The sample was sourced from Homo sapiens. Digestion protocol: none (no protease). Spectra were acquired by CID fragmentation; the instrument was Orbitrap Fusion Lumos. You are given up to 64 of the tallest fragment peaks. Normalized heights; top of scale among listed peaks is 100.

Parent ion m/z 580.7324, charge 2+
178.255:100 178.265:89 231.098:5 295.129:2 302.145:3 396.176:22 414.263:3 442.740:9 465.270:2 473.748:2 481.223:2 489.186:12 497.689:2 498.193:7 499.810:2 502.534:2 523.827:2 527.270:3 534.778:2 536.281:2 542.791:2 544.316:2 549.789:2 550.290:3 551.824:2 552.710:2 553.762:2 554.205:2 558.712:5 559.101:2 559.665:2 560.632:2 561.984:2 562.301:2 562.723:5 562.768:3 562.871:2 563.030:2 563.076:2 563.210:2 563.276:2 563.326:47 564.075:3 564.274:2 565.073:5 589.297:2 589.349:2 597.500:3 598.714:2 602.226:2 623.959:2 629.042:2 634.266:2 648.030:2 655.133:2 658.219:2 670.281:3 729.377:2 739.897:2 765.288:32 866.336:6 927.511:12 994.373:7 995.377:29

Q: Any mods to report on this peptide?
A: Yes, the peptide bears oxidation on M2.

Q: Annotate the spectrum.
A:
295.129: y2+
396.176: y3+
602.226: b5+
765.288: b6+
866.336: b7+
995.377: b8+

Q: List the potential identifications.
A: EM(ox)NPNYTEF
Probability: 0.95

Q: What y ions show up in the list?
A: y2 and y3.

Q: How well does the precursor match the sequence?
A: m/z (calc) = 580.7319; error = +0.9 ppm.

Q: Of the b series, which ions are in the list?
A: b5, b6, b7 and b8.